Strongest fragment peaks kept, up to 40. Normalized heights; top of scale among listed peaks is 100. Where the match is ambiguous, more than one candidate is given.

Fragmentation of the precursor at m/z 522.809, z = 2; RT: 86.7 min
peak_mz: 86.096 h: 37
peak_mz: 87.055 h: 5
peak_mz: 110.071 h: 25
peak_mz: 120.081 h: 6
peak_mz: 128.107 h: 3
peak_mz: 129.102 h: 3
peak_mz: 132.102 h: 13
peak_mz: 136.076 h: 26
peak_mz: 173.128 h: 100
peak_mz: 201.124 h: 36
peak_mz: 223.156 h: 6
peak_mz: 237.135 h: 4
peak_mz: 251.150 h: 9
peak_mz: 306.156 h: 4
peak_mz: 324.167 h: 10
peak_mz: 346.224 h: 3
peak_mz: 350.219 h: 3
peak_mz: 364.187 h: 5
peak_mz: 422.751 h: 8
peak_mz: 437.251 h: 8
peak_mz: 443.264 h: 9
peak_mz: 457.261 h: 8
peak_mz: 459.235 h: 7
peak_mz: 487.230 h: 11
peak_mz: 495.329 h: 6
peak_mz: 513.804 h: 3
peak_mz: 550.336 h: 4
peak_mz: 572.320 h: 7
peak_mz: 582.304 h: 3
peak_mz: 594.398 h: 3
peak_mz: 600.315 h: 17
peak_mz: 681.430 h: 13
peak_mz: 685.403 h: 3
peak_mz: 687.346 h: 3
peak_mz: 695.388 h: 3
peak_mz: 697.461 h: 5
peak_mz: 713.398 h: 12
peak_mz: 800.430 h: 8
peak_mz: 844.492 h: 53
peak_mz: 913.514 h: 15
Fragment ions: y1 at 132.102, y4 at 495.329, y5 at 594.398, y6 at 681.430, y7 at 844.492, y7++ at 422.751, b2 at 201.124, b3 at 364.187, b6 at 687.346, b7 at 800.430, b8 at 913.514, b8++ at 457.261, a2 at 173.128, parent-H2O++ at 513.804, int HL-CO at 223.156, int VH at 237.135, int HL at 251.150, int SVH-H2O at 306.156, int SVH at 324.167, int VHL at 350.219, int SVHL at 437.251, int YSVH at 487.230, imm(L/I) at 86.096, imm(H) at 110.071, imm(Y) at 136.076
Possible sequences:
1) SLYSVHLLL, 99%
Modified residues: none; Molecular formula: C50H81N11O13; Theoretical neutral mass: 1043.6015 Da; Share of listed intensity explained: 82%; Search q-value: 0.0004; Residues the ladder does not order: S1-L2

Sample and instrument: Sample source (organism): Homo sapiens. Sample details: run type: fraction series; strain: SK-N-MC expressing HLA-A*02:01; material: cells; health: Ewing sarcoma; treatment: interferon gamma; dose: 100 IU/mL; time: 24 h; extract: HLA class I peptides (bb7.2 immunoprecipitation); fraction: 7. These are peptides measured without any protease digest. Fragmentation by HCD; spectra measured on Orbitrap Fusion.